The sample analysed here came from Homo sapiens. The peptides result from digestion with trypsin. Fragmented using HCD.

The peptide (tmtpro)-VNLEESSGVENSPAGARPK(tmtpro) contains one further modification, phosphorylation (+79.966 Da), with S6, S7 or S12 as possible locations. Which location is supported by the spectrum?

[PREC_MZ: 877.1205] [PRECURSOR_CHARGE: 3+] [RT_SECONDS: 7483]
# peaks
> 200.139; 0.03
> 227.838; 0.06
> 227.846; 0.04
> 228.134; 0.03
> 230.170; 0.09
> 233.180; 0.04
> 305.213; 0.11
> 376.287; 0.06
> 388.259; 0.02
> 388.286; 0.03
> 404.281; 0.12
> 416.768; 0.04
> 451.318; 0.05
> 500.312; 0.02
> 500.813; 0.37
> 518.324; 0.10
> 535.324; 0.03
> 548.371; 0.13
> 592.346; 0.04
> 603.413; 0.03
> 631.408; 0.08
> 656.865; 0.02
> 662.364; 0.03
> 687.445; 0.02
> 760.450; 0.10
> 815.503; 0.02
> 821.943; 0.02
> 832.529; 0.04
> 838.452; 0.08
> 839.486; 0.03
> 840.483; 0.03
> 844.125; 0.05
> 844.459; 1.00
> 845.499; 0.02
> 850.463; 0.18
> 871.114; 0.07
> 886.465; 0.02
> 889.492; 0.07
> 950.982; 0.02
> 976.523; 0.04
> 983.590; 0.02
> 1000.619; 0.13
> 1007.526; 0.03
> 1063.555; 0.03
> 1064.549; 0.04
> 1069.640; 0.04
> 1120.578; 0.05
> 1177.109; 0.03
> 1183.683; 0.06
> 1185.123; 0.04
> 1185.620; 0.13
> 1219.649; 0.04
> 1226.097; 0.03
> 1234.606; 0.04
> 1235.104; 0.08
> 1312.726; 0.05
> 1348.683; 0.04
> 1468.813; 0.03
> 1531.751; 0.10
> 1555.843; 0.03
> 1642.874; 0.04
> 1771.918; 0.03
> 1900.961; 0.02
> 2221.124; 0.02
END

With the modification at S12, the peptide reads (tmtpro)-VNLEESSGVENS(ph)PAGARPK(tmtpro). There is a fit between b8 at 1120.578, b9 at 1219.649 and b10 at 1348.683 and S12, and none between b8 at 1120.578, b9 at 1219.649 and b10 at 1348.683 and S7. It is S12, and not S6, that fits b6 at 976.523, b8 at 1120.578 and b9 at 1219.649.

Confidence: near certain, 99%
Assigned peaks:
mz,ion
451.318,y1
548.371,y2
388.259,y4^2+
832.529,y5
416.768,y5^2+
1000.619,y7
500.813,y7^2+
404.281,b1
518.324,b2
631.408,b3
760.450,b4
889.492,b5
976.523,b6
1063.555,b7
1120.578,b8
1219.649,b9
1348.683,b10
687.445,y3-NH3
815.503,y5-NH3
983.590,y7-NH3
1069.640,y8-H3PO4
535.324,y8-H3PO4^2+
1183.683,y9-H3PO4
592.346,y9-H3PO4^2+
1312.726,y10-H3PO4
656.865,y10-H3PO4^2+
1468.813,y12-H3PO4
1555.843,y13-H3PO4
1642.874,y14-H3PO4
821.943,y14-H3PO4^2+
1771.918,y15-H3PO4
886.465,y15-H3PO4^2+
1900.961,y16-H3PO4
950.982,y16-H3PO4^2+
1007.526,y17-H3PO4^2+
1064.549,y18-H3PO4^2+
500.312,b2-H2O
1531.751,b12-H3PO4
376.287,a1
603.413,a3
844.459,p-H3PO4^3+
871.114,p-H2O^3+
200.139,int. NL-CO
228.134,int. NL
305.213,cleaved tag